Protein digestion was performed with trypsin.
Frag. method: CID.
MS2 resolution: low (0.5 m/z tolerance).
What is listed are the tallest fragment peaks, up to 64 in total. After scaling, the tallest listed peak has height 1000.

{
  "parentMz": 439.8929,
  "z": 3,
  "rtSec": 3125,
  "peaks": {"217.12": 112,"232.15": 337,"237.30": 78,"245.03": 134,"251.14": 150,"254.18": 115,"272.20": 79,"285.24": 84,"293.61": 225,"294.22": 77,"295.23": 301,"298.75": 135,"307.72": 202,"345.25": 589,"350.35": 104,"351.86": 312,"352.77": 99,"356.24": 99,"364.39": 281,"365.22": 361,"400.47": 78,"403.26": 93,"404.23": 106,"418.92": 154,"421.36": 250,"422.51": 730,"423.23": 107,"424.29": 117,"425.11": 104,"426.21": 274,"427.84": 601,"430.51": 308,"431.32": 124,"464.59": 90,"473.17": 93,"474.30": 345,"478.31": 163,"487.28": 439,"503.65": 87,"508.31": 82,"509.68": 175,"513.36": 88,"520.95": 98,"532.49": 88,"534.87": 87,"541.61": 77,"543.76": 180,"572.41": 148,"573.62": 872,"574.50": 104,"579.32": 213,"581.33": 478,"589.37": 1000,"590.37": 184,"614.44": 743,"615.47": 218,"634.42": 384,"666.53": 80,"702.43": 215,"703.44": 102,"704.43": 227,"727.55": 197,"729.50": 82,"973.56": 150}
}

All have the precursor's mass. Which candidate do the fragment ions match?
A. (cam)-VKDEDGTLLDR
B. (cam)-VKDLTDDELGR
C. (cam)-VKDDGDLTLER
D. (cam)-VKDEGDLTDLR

B, namely (cam)-VKDLTDDELGR.

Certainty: probable
Fragment assignments: 589.37 [y5]; 614.44 [b5]; 422.51 [b7²⁺]; 345.25 [y3]; 581.33 [y10²⁺]; 487.28 [b8²⁺]; 365.22 [b6²⁺]; 474.30 [y4]; 232.15 [y2]; 295.23 [y5²⁺]; 704.43 [y6]; 615.47 [b5+i]; 307.72 [b5²⁺]; 590.37 [y5+i]; 543.76 [b9²⁺]; 478.31 [b8-H2O²⁺]; 973.56 [b8]; 572.41 [b10²⁺ or y10-H2O²⁺]; 298.75 [b5-H2O²⁺]; 356.24 [b6-H2O²⁺]; 403.26 [y7²⁺]; 513.36 [b4]; 534.87 [b9-H2O²⁺]; 285.24 [b2]; 729.50 [b6]; 400.47 [b3]